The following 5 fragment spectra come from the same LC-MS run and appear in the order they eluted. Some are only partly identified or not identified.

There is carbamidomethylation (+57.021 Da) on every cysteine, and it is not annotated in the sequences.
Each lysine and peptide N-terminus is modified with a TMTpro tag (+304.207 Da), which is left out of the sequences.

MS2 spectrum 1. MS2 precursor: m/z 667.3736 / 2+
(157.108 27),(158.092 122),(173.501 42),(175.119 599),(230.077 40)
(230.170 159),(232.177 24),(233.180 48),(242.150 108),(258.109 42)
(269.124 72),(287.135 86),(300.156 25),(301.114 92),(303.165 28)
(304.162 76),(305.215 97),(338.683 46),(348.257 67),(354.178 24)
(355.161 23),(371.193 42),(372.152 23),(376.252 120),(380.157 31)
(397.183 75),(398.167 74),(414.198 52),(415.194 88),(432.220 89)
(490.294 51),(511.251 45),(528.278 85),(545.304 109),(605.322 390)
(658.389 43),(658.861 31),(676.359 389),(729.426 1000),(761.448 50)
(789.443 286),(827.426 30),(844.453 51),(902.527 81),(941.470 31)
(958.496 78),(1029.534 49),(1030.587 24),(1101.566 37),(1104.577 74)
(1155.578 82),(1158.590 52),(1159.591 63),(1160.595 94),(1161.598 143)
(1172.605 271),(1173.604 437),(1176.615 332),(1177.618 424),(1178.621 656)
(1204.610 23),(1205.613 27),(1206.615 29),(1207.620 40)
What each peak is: 175.12 [y1]; 304.16 [y2]; 432.22 [y3]; 545.30 [y4]; 658.39 [y5]; 676.36 [b3]; 789.44 [b4]; 902.53 [b5]; 1030.59 [b6]; 157.11 [y1-18]; 158.09 [y1-17]; 287.14 [y2-17]; 415.19 [y3-17]; 528.28 [y4-17]; 761.45 [a4]; 658.86 [precursor-17^2]; 371.19 [int(LQE)]; 305.22 [cleaved tag]
First choice: QENILQER
Match confidence: 80%

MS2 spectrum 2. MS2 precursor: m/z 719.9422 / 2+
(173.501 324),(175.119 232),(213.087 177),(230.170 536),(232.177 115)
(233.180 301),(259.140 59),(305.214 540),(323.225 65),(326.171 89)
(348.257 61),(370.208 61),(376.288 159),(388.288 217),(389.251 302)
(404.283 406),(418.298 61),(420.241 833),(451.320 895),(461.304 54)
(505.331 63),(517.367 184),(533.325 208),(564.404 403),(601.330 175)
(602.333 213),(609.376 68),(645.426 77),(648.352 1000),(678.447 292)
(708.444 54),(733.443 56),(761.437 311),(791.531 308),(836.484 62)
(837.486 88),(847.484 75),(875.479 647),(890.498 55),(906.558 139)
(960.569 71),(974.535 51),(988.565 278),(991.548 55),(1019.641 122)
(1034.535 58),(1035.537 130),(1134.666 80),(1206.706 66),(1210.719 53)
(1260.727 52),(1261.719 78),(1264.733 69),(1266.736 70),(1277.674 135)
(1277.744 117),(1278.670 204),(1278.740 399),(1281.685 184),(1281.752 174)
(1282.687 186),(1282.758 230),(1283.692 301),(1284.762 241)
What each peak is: 451.32 [y1]; 564.40 [y2]; 678.45 [y3]; 791.53 [y4]; 906.56 [y5]; 1019.64 [y6]; 420.24 [b1]; 533.33 [b2]; 648.35 [b3]; 761.44 [b4]; 875.48 [b5]; 988.57 [b6]; 505.33 [a2]; 733.44 [a4]; 847.48 [a5]; 960.57 [a6]; 305.21 [cleaved tag]
First choice: DIDLNLK
Match confidence: 25%
Next best: DLDLNLK (25%); DLDINIK (25%); DLDINLK (10%)
The sequence fits with Ile and with Leu.

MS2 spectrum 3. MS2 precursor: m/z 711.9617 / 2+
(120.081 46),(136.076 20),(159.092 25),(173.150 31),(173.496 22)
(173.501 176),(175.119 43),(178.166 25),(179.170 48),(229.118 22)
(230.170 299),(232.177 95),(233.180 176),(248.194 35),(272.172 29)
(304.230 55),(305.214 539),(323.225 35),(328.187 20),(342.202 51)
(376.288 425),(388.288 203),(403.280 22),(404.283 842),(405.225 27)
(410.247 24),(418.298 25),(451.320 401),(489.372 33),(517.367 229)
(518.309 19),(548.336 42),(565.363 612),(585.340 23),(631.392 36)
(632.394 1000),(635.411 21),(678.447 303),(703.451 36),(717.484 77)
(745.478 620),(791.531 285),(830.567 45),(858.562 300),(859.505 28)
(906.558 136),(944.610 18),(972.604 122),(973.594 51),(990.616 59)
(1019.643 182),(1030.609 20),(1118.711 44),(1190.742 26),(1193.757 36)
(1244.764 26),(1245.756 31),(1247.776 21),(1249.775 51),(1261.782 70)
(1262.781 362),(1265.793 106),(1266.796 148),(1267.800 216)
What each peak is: 451.32 [y1]; 565.36 [y2]; 678.45 [y3]; 791.53 [y4]; 906.56 [y5]; 1019.64 [y6]; 404.28 [b1]; 517.37 [b2]; 632.39 [b3]; 745.48 [b4]; 858.56 [b5]; 972.60 [b6]; 548.34 [y2-17]; 376.29 [a1]; 489.37 [a2]; 717.48 [a4]; 830.57 [a5]; 944.61 [a6]; 703.45 [precursor-17^2]; 229.12 [int(ID)]; 342.20 [int(IDI)]; 305.21 [cleaved tag]
First choice: VIDIINK
Match confidence: 50%
Next best: VLDLINK (35%)
The sequence fits with Ile and with Leu.

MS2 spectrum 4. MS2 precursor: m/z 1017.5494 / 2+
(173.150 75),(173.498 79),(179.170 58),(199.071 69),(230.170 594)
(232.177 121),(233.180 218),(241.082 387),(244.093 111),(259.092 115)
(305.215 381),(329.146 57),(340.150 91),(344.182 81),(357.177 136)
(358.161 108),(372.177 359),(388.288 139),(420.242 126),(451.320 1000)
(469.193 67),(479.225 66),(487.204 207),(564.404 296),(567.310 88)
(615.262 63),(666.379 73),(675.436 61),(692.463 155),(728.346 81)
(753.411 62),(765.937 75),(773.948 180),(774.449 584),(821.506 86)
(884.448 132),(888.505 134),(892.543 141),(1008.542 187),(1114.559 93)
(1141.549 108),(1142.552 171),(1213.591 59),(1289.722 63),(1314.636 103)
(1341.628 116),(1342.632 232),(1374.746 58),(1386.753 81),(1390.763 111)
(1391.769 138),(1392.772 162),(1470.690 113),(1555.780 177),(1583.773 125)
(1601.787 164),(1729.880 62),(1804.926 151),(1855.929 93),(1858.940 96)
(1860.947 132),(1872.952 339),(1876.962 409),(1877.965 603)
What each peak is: 451.32 [y1]; 564.40 [y2]; 692.46 [y3]; 821.51 [y4]; 892.54 [y5]; 1142.55 [b7]; 1213.59 [b8]; 1342.63 [b9]; 1470.69 [b10]; 1583.77 [b11]; 675.44 [y3-17]; 1114.56 [a7]; 1314.64 [a9]; 1555.78 [a11]; 1008.54 [precursor-18^2]; 329.15 [int(AEQ)]; 305.22 [cleaved tag]
First choice: FSDCTRAAEQLK
Match confidence: 75%

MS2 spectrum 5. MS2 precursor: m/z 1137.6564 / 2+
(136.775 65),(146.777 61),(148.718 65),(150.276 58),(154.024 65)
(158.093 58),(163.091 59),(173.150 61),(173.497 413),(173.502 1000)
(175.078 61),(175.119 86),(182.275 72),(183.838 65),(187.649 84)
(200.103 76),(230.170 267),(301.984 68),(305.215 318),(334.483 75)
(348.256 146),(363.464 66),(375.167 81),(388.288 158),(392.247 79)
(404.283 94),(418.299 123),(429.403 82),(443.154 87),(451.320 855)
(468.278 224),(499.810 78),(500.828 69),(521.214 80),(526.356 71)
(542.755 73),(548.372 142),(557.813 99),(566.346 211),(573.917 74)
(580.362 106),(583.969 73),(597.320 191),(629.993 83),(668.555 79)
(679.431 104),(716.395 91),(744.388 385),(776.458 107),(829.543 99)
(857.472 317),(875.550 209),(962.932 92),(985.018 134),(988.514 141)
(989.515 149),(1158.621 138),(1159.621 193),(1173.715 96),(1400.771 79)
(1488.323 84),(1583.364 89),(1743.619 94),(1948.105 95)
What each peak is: 451.32 [y1]; 566.35 [y2]; 679.43 [y3]; 875.55 [y5]; 1173.72 [y8]; 468.28 [b1]; 597.32 [b2]; 744.39 [b3]; 857.47 [b4]; 988.51 [b5]; 1158.62 [b7]; 716.40 [a3]; 305.22 [cleaved tag]; 989.52 [b5 iso1]; 1159.62 [b7 iso1]
First choice: YEFLMLGIQPVIDK
Match confidence: 99%

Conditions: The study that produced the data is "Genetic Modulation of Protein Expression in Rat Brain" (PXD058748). Sample organism: Rattus norvegicus. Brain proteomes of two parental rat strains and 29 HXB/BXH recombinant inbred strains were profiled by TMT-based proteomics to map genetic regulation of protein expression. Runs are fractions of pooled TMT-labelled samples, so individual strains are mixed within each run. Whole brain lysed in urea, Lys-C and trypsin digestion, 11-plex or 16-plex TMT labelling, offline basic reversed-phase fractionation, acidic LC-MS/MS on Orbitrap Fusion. Proteins were cut into peptides with trypsin. Fragmentation by HCD; spectra measured on Orbitrap Fusion.